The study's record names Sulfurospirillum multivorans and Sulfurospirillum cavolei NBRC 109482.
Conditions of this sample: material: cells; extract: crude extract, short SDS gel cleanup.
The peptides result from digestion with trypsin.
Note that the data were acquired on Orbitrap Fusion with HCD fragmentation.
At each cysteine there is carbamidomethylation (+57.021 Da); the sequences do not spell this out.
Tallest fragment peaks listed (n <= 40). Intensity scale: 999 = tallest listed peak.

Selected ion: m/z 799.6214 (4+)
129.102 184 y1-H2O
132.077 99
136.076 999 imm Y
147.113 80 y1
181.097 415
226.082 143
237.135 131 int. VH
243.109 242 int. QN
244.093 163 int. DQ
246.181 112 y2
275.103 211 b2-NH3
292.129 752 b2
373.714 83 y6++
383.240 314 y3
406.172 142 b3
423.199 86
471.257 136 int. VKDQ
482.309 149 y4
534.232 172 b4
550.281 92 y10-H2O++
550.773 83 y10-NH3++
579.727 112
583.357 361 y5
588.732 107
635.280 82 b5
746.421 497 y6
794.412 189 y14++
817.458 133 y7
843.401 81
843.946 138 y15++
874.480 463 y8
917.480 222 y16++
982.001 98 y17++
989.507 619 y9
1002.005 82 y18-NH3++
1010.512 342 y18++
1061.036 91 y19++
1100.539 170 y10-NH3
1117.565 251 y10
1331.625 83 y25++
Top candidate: YQNQTDGD[Dehydrated]GNTGEFVKDQVQDGAYTVHVK
Assignment confidence: 40%
Alternatives: YQNQTD[Dehydrated]GDGNTGEFVKDQVQDGAYTVHVK (prob. 40%); another sequence or form (prob. 20%)
Localization is not certain.
Taxon: Sulfurospirillum multivorans
Precursor neutral mass: 3194.456 Da